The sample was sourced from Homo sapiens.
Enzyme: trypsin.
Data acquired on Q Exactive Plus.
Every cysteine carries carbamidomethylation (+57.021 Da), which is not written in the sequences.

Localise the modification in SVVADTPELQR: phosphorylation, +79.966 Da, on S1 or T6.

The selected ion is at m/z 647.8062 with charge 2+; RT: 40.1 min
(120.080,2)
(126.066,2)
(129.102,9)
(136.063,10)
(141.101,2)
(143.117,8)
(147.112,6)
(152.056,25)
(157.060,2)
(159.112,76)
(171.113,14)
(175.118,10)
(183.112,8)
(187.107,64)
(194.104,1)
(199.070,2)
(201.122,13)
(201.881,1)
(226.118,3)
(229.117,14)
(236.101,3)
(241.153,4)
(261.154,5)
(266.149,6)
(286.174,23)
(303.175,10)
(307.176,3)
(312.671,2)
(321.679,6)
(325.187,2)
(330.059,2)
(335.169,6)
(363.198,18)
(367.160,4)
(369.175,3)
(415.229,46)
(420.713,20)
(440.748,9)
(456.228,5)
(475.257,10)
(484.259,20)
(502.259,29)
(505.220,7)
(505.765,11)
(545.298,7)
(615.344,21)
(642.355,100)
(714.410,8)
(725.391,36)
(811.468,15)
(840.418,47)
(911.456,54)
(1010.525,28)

It is T6, and not S1, that fits b2 at 187.107, b3 at 286.174 and y8++ at 505.220. The site is T6, that is, SVVADT[Phospho]PELQR.

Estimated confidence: confident, 99%
Explained peaks: 143.117: internal VA-CO, 159.112: a2, 171.113: internal VA, 175.118: y1, 187.107: b2, 286.174: b3, 303.175: y2, 312.671: y5-H2O++, 321.679: y5++, 363.198: y6-H3PO4++, 420.713: y7-H3PO4++, 456.228: y8-H3PO4++, 505.220: y8++, 505.765: y9-H3PO4++, 545.298: y4, 642.355: y5, 725.391: y6-H3PO4, 840.418: y7-H3PO4, 911.456: y8-H3PO4, 1010.525: y9-H3PO4